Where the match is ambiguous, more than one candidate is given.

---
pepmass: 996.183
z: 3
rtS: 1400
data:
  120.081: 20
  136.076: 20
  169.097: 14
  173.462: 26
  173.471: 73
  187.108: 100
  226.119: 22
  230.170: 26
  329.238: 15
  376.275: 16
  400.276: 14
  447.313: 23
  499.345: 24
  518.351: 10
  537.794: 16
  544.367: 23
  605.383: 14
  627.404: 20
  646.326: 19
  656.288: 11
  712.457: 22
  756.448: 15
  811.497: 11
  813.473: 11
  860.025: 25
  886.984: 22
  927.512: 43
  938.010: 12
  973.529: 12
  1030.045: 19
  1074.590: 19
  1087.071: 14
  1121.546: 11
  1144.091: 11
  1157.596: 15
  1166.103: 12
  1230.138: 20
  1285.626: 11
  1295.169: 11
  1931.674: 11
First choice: (tmt)-VAVQEGNFPEK(tmt)DTANNGTQQAAAPA - high
Modifications: a TMT 6/10/11-plex tag on the N-terminus and a TMT 6/10/11-plex tag on K11
Calculated mass: 2985.5198 Da
Share of listed intensity explained: 51%
Bond coverage: 14 of 24
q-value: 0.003
From protein: Uncharacterized protein (CTHT_0013550, G0S1G8)
Protein positions: 266-290
Precursor neutral mass: 2985.527 Da
What each peak is: 120.081 (imm F), 169.097 (y2-H2O), 187.108 (y2), 230.170 (tag ion), 329.238 (b1), 400.276 (b2), 499.345 (b3), 627.404 (b4), 756.448 (b5), 813.473 (b6), 886.984 (b12²⁺), 927.512 (b7), 1030.045 (b15²⁺), 1074.590 (b8), 1087.071 (b16²⁺), 1157.596 (b18-NH3²⁺), 1166.103 (b18²⁺), 1230.138 (b19²⁺)

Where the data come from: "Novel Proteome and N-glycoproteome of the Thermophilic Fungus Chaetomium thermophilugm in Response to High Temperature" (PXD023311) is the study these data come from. Derived from Thermochaetoides thermophila. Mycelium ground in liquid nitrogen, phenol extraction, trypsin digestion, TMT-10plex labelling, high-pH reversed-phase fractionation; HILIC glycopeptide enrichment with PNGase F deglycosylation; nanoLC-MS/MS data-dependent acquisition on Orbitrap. The sample: strain: CGMCC 3.17990; material: mycelium; medium: CCM medium; time: 3 days growth; temperature: 30, 50 and 55 °C mixed in one TMT set; fraction: 4. Proteolysis was carried out with trypsin. The fragmentation method was HCD, and the measurements were made on Q Exactive Plus.